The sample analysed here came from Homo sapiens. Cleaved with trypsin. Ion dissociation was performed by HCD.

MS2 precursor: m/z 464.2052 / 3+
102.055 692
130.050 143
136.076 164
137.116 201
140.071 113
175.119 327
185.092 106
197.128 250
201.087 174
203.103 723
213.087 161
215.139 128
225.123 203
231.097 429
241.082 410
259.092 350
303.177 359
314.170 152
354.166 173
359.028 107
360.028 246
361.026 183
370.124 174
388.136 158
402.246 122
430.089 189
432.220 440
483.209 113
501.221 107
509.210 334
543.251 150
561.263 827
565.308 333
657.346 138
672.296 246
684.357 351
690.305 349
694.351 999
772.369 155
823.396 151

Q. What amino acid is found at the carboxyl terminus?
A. Arginine, written R.

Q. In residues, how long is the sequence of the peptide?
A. Length: 11 residues.

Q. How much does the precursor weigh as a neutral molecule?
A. By the relation M = (m/z − 1.00728) × 3, M is 1389.594 Da.

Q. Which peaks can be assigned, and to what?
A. 175.119 [y1], 303.177 [y2], 432.220 [y3], 561.263 [y4], 690.305 [y5], 501.221 [b4], 543.251 [y4-H2O], 672.296 [y5-H2O], 225.123 [b2-H2O], 354.166 [b3-H2O], 483.209 [b4-H2O], 102.055 [a1], 215.139 [a2], 370.124 [internal EEE-H2O], 388.136 [internal EEE]

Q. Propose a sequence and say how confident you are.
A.
* ELEEEAEEEQR [very strong]

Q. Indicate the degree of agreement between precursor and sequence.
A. With a calculated m/z of 464.2038, the error comes to +3.0 ppm.

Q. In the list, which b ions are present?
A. b4.

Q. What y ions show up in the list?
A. y1, y2, y3, y4 and y5.